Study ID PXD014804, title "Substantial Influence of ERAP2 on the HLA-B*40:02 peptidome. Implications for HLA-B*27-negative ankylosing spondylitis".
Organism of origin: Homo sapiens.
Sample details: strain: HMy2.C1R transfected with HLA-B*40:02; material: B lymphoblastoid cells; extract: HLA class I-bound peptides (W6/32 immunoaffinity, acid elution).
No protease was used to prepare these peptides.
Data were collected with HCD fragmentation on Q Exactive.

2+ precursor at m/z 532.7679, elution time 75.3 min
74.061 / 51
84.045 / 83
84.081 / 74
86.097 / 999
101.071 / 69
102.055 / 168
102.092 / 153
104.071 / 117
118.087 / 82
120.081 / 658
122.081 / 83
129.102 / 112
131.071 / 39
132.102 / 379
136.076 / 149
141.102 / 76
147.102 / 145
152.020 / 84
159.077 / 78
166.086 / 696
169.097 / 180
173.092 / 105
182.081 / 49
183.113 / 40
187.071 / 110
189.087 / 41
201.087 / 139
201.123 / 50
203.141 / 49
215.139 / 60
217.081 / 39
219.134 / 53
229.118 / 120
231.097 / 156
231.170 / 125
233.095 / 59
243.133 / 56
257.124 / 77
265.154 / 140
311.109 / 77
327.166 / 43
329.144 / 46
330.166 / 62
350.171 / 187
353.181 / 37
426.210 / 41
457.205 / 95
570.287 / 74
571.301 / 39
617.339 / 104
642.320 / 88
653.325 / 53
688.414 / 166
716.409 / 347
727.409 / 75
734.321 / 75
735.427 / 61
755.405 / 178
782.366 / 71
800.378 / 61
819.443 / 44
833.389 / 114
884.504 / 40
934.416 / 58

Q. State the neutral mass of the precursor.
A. 1063.521 Da, i.e. (m/z − 1.00728) × 2.

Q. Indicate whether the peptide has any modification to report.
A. No modification to report.

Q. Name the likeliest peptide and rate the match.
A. AEQQITEVF
Confidence in the match: 99%

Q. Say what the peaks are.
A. y1 (166.086); y2 (265.154); b2 (201.087); b3 (329.144); b4 (457.205); b5 (570.287); b7 (800.378); b6-H2O (653.325); b7-H2O (782.366); a2 (173.092); int TEV (330.166); Imm-T (74.061); Imm-E-H2O (84.045); Imm-L/I (86.097); Imm-Q (101.071); Imm-E (102.055); Imm-F (120.081)

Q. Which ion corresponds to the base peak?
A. m/z 86.097 = Imm-L/I; the immonium ion of leucine or isoleucine.

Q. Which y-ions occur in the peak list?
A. y1 and y2.

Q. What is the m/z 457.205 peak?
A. The peak at m/z 457.205 is b4: the first 4 residues (AEQQ), charge 1+.

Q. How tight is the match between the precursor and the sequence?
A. Since the calculated m/z is 532.7666, the error works out to +2.5 ppm.